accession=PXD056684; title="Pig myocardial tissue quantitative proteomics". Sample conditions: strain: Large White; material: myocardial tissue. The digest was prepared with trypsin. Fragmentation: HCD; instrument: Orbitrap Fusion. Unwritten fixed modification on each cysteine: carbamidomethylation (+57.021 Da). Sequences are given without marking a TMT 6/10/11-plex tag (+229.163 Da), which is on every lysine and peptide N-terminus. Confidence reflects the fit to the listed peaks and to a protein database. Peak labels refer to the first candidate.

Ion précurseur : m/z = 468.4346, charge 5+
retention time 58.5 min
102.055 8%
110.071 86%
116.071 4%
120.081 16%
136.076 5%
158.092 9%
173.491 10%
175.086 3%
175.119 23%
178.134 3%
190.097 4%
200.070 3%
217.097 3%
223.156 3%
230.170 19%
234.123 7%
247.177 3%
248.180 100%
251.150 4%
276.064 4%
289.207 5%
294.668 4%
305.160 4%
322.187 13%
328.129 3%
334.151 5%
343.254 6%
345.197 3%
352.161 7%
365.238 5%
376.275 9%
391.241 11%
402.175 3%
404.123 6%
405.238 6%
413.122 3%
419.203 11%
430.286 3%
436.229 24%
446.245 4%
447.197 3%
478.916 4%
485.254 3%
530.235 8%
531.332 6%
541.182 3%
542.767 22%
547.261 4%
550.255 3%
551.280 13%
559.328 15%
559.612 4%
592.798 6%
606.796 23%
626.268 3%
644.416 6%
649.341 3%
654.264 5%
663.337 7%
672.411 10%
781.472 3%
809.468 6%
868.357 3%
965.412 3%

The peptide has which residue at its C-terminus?
Arginine (R)

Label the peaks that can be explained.
175.12 y1 +R | 322.19 y2 +F | 436.23 y3 +N | 343.25 b1 +L | 430.29 b2 +S | 559.33 b3 +E | 672.41 b4 +L | 809.47 b5 +H | 405.24 b5++ | 485.25 b6++ +C | 542.77 b7++ +D | 606.80 b8++ +Q | 663.34 b9++ +L | 559.61 b12+++ +HVD | 158.09 y1-NH3 | 305.16 y2-NH3 | 419.20 y3-NH3 | 547.26 y4-H2O | 531.33 a3 | 644.42 a4 | 781.47 a5 | 223.16 LH-CO internal | 251.15 LH internal | 276.06 CD internal | 352.16 HVD internal | 404.12 CDQ internal | 413.12 HCD internal | 541.18 HCDQ internal | 102.06 immonium E | 110.07 immonium H | 120.08 immonium F | 230.17 cleaved tag

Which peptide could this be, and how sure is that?
LSELHCDQLHVDPENFR (0.99)

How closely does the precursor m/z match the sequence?
Calculation gives m/z 468.4348, hence an error of -0.4 ppm.

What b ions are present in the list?
b1, b2, b3, b4, b5, b6, b7, b8, b9 and b12.